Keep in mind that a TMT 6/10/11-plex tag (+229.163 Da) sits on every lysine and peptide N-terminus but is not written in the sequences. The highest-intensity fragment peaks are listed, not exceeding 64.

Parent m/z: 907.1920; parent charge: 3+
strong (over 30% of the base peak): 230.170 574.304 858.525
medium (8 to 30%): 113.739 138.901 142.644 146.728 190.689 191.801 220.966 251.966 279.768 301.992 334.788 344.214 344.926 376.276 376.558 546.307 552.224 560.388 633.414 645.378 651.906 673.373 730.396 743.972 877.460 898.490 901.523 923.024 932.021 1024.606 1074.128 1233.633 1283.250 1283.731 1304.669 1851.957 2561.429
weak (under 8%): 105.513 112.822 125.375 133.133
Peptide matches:
1. NTEVGFLQDALSKPQGTVK, firm, 99%
Precursor mass error: +0.6 ppm
Matched intensity: 59%
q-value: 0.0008
Source protein: Aspartate--tRNA ligase, mitochondrial (DARS2, A0A8C0M1N0)
Residues: 348-366
Observed mass: 2718.554 Da
Peaks accounted for:
| m/z | ion |
|---|---|
| 230.17 | intact tag |
| 858.53 | y6 |
| 574.30 | b3 |
| 1233.63 | b9 |
| 901.52 | precursor-NH3 3+ |
| 376.28 | y1 |
| 730.40 | b5 |
| 743.97 | y10 2+ |
| 645.38 | a4 |
| 877.46 | b6 |
| 1304.67 | b10 |
| 633.41 | y4 |
| 673.37 | b4 |
| 651.91 | y8 2+ |
| 344.21 | b1 |
| 546.31 | a3 |

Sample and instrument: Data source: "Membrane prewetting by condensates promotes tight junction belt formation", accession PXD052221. Sample origin: Canis lupus familiaris. Conditions of this sample: strain: MDCK-II. Proteolytic enzyme: trypsin. The data come from Orbitrap Fusion Lumos.